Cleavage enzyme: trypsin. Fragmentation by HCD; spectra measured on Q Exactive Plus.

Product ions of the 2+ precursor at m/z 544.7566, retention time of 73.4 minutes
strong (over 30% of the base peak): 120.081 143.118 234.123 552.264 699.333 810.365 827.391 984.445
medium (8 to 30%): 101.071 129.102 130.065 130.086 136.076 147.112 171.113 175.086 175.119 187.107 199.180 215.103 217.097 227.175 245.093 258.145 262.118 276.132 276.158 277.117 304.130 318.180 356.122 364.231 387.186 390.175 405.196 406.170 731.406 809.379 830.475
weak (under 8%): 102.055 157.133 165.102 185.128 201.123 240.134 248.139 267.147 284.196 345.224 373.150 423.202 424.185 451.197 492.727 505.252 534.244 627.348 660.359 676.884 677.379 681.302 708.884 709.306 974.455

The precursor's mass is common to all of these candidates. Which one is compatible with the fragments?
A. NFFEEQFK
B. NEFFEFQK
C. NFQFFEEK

The answer is NFQFFEEK, option C. Number of matched b and y ions: 4 for A, 2 for B and 9 for C.

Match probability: 99%
Annotation: 147.112 -> y1, 276.158 -> y2, 405.196 -> y3, 552.264 -> y4, 699.333 -> y5, 827.391 -> y6, 974.455 -> y7, 262.118 -> b2, 390.175 -> b3, 129.102 -> y1-H2O, 130.086 -> y1-NH3, 258.145 -> y2-H2O, 387.186 -> y3-H2O, 809.379 -> y6-H2O, 810.365 -> y6-NH3, 245.093 -> b2-NH3, 373.150 -> b3-NH3, 234.123 -> a2, 248.139 -> internal FQ-CO, 276.132 -> internal FQ, 277.117 -> internal FE, 423.202 -> internal FQF, 424.185 -> internal FFE, 101.071 -> immonium Q, 102.055 -> immonium E, 120.081 -> immonium F